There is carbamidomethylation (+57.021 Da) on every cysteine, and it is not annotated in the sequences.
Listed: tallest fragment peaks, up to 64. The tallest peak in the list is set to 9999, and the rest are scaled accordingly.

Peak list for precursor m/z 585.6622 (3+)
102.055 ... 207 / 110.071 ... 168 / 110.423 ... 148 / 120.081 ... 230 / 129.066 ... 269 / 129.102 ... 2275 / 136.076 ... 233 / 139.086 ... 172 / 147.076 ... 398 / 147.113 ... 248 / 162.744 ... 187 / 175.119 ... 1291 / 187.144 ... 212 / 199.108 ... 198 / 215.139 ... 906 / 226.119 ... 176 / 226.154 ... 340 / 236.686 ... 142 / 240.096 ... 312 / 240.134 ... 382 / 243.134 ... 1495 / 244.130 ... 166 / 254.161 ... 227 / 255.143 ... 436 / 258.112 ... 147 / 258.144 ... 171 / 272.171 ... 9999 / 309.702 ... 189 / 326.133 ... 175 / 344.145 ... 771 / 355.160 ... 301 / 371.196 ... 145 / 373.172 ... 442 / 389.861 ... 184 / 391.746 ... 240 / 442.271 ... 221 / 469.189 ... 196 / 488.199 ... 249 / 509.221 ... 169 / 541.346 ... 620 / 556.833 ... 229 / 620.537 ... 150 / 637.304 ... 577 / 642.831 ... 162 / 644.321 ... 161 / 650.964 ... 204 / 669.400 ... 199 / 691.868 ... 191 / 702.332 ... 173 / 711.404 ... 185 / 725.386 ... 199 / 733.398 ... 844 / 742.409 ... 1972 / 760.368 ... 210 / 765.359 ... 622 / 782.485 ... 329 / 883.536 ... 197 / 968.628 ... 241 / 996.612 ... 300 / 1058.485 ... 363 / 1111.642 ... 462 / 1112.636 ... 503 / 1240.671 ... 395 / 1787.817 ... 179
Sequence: KAARELLTLDEKDPR
Match probability: 0.99
Elemental formula: C75H131N23O25 | Precursor error: -2.2 ppm | Share of listed intensity explained: 65% | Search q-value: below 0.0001 | Protein: Small ribosomal subunit protein uS4 (RPS9, P46781) | Location: 55-69 | Species: Homo sapiens | Stretches of unproven order: K1-L6, K12-D13
Ion assignments: 175.119 = y1, 272.171 = y2, 669.400 = b6, 782.485 = b7, 391.746 = b7++, 883.536 = b8, 442.271 = b8++, 996.612 = b9, 1111.642 = b10, 1240.671 = b11, 742.409 = b13++, 254.161 = y2-H2O, 255.143 = y2-NH3, 733.398 = b13-H2O++, 187.144 = int. LT-CO, 215.139 = int. LT, 240.134 = int. EK-H2O, 243.134 = int. EL, 244.130 = int. KD, 258.144 = int. EK, 355.160 = int. DEK-H2O, 373.172 = int. DEK, 488.199 = int. DEKD, 102.055 = Imm-E, 1112.636 = b10 13C

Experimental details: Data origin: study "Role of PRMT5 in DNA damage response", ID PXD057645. The sample comes from Homo sapiens. The sample: treatment: untreated. Proteins were proteolysed with trypsin. Recorded with HCD fragmentation (instrument: Orbitrap Exploris 240).